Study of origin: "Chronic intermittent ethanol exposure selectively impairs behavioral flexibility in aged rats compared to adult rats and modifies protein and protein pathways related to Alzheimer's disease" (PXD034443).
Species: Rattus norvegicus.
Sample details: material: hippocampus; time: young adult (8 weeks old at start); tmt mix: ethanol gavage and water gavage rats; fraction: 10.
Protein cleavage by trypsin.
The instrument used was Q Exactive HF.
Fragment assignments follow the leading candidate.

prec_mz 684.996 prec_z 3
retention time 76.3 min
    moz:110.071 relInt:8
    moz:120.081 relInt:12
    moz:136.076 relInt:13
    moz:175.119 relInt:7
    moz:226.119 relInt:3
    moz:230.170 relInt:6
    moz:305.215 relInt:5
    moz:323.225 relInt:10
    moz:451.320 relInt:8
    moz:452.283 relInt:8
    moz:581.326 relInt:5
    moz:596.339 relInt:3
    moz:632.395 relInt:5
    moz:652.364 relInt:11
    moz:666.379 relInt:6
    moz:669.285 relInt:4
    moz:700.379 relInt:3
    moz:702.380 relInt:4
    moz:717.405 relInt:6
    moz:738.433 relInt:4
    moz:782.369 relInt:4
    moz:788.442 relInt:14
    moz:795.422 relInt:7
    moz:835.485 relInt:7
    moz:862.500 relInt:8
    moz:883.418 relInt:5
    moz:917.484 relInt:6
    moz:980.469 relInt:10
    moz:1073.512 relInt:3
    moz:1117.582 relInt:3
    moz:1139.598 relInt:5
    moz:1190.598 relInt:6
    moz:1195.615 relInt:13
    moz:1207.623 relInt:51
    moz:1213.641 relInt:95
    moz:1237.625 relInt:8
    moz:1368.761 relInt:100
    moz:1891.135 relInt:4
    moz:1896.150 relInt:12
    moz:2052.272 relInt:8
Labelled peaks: 136.076 = imm Y; 120.081 = imm F; 980.469 = y(8); 452.283 = b(1); 175.119 = y(1); 795.422 = b(4); 666.379 = b(3); 305.215 = intact tag; 883.418 = y(7); 782.369 = y(6); 669.285 = y(5); 1073.512 = b(6)
Top candidate: [+304.2071]-FVDEYDPTIEDSYR
Chance of being right: 0.98
Elemental formula: C86[13C]7H134N18[15N]2O32; Theoretical neutral mass: 2051.9649 Da; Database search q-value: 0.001; Neutral mass: 2051.966 Da; Specificity: one end was not made by the enzyme; Order not shown by the fragments: V2-D3, Y5-D6, E10-Y13